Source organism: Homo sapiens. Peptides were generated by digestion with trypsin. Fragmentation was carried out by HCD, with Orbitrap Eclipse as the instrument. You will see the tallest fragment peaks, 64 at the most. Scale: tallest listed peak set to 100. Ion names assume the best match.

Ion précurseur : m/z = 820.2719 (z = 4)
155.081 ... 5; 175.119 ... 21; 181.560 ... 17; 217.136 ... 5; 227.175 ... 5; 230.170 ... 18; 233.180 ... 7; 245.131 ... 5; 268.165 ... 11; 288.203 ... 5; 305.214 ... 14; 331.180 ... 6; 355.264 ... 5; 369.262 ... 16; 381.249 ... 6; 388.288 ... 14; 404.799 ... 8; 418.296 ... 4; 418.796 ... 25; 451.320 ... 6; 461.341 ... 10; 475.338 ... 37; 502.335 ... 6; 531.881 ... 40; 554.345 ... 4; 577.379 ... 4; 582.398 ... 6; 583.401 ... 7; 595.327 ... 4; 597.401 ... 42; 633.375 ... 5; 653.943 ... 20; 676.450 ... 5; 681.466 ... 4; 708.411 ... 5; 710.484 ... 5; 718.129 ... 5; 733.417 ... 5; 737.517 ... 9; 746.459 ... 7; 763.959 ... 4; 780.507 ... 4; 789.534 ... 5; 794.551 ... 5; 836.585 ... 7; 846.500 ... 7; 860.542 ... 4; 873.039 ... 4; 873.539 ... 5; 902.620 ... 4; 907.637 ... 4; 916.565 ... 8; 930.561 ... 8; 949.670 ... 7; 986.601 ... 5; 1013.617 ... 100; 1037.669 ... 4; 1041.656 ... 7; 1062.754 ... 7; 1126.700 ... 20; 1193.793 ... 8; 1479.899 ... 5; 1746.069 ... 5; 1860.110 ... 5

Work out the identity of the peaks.
y1 at 175.119; y2 at 288.203; y4 at 502.335; y5 at 633.375; y6 at 746.459; y8 at 916.565; y9 at 1013.617; y10 at 1126.700; y13++ at 873.039; y15++ at 986.601; b1 at 737.517; b1++ at 369.262; b2 at 836.585; b2++ at 418.796; b3 at 949.670; b3++ at 475.338; b4 at 1062.754; b4++ at 531.881; b5 at 1193.793; b5++ at 597.401; b6++ at 653.943; b7++ at 710.484; b10++ at 860.542; b11+++ at 718.129; int. PG at 155.081; int. IM-CO at 217.136; int. II at 227.175; int. IM at 245.131; int. LPG at 268.165; int. LPGL at 381.249; int. NGEK(tmtpro) at 733.417; cleaved tag at 305.214; y13++ 13C at 873.539

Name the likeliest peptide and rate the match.
(tmtpro)-K(tmtpro)VIIMILNGEK(tmtpro)LPGLLMTIIR (secure, 99%)

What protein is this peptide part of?
Coatomer subunit beta (COPB1, P53618), residues 44 to 64.